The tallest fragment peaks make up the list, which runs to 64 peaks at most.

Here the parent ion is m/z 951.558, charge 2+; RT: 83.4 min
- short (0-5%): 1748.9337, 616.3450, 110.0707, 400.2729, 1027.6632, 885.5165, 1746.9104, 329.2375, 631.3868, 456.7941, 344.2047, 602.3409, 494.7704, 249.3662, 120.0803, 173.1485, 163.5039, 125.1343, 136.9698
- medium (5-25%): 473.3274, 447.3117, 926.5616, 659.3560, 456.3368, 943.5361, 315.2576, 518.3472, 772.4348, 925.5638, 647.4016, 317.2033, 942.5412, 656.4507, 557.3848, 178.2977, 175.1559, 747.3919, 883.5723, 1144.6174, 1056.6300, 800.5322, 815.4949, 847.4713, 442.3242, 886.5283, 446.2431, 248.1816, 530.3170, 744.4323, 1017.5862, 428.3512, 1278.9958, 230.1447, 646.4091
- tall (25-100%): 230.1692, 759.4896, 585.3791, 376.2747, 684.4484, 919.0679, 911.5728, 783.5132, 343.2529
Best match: [+229.1629]-SVNEILGLAESSPK[+229.1629] [fairly high]
Calculated mass: 1901.0875 Da; Species: Mus musculus; Observed mass: 1901.101 Da
Peak annotations: 376.2747 [y1]; 473.3274 [y2]; 647.4016 [y4]; 847.4713 [y6]; 1017.5862 [y8]; 317.2033 [b1]; 530.3170 [b3]; 659.3560 [b4]; 772.4348 [b5]; 885.5165 [b6]; 942.5412 [b7]; 943.5361 [y7-NH3]; 230.1692 [cleaved tag]

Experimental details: Organisms in this study: Homo sapiens and Mus musculus. Sample conditions: method: TMT isobaric labelling, high pH reversed-phase fractionation, nanoLC-MS/MS DDA; fraction: fraction 3. Proteins were subjected to digestion with trypsin. MS/MS fragmentation: HCD.